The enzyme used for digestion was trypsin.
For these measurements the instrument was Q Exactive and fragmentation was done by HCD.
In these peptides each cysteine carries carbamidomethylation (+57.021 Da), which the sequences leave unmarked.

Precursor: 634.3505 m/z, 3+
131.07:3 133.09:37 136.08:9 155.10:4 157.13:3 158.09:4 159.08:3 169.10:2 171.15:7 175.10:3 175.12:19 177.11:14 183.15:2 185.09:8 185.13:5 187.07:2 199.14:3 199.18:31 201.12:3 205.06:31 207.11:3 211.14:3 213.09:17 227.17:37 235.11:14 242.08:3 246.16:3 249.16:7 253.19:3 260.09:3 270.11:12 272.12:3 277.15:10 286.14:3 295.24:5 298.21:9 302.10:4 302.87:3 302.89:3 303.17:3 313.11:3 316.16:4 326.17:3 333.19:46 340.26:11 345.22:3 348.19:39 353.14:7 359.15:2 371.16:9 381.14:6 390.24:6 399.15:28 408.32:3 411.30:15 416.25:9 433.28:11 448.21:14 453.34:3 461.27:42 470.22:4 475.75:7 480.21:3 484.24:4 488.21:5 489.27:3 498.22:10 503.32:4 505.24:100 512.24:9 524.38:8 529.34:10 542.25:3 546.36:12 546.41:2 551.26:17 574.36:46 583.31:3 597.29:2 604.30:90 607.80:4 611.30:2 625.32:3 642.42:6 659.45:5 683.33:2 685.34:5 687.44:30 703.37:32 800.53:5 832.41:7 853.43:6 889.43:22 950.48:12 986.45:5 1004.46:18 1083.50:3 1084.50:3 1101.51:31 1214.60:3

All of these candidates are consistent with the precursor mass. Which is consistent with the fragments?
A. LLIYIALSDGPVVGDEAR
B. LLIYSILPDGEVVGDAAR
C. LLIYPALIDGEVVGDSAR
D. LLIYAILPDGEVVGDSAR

D. Ion types: b and y; matched: 11 for A, 5 for B, 13 for C and 20 for D.

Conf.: 0.99
Peaks accounted for:
* 175.12 = y1
* 246.16 = y2
* 333.19 = y3
* 448.21 = y4
* 505.24 = y5
* 604.30 = y6
* 703.37 = y7
* 832.41 = y8
* 889.43 = y9
* 1004.46 = y10
* 1101.51 = y11
* 551.26 = y11^2
* 1214.60 = y12
* 607.80 = y12^2
* 227.17 = b2
* 340.26 = b3
* 503.32 = b4
* 574.36 = b5
* 687.44 = b6
* 800.53 = b7
* 158.09 = y1-NH3
* 316.16 = y3-NH3
* 488.21 = y5-NH3
* 986.45 = y10-H2O
* 1083.50 = y11-H2O
* 542.25 = y11-H2O^2
* 199.18 = a2
* 546.36 = a5
* 659.45 = a6
* 157.13 = int. AI-CO
* 159.08 = int. SA
* 171.15 = int. VV-CO
* 183.15 = int. LP-CO
* 185.09 = int. PD-CO
* 185.13 = int. AI
* 187.07 = int. GE
* 199.14 = int. VV
* 207.11 = int. YA-CO
* 211.14 = int. LP
* 213.09 = int. PD
* 235.11 = int. YA
* 242.08 = int. GDS-H2O
* 249.16 = int. IY-CO
* 260.09 = int. GDS
* 270.11 = int. PDG
* 272.12 = int. VGD
* 277.15 = int. IY
* 286.14 = int. GEV
* 298.21 = int. AIL
* 302.10 = int. DGE
* 326.17 = int. LPD
* 348.19 = int. IYA
* 359.15 = int. VGDS
* 390.24 = int. LIY
* 399.15 = int. PDGE
* 461.27 = int. LIYA
* 498.22 = int. PDGEV
* 597.29 = int. PDGEVV
* 136.08 = immonium Y
* 1084.50 = y11-H2O 13C